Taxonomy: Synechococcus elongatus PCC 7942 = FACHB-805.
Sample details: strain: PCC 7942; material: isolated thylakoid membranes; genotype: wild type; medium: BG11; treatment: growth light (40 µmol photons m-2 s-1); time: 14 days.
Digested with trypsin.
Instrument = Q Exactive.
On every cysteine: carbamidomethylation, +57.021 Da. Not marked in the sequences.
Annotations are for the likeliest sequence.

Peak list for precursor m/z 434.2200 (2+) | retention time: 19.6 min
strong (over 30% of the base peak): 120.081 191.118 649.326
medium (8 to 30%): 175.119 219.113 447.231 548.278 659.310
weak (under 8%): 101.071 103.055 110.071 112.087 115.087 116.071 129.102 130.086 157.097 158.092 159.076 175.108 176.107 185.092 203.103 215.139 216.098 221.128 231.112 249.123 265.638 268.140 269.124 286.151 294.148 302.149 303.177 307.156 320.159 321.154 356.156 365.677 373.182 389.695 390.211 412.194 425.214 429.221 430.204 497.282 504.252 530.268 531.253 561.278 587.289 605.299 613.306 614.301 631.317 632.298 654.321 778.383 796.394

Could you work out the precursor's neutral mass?
Result 866.425 Da; calc: (m/z − 1.00728) × 2.

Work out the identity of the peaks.
y1 +R = 175.119; y2 +Q = 303.177; y3 +S = 390.211; y4 +G = 447.231; y5 +T = 548.278; y6 +T = 649.326; y7 +F = 796.394; b2 +AF = 219.113; b3 +T = 320.159; y1-17 = 158.092; y2-17 = 286.151; y3-17 = 373.182; y4-18 = 429.221; y4-17 = 430.204; y5-18 = 530.268; y5-17 = 531.253; y5-18(2+) = 265.638; y6-18 = 631.317; y6-17 = 632.298; y7-18 = 778.383; y7-18(2+) = 389.695; b3-18 = 302.149; a2 = 191.118; precursor-18(2+) = 425.214; internal TG = 159.076; internal TT-28 = 175.108; internal TT-18 = 185.092; internal TT = 203.103; internal SQ = 216.098; internal FT-28 = 221.128; internal FT-18 = 231.112; internal FT = 249.123; immonium Q = 101.071; immonium R-17 = 112.087; immonium F = 120.081

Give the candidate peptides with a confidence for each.
AFTTGSQR
Confidence: 99%

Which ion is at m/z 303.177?
The ion at m/z 303.177 is y2, corresponding to the last 2 residues (QR), charge 1+.

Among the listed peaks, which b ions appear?
b2 and b3.

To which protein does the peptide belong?
SLH domain-containing protein (sek0027, Q8GMR4), residues 85 to 92.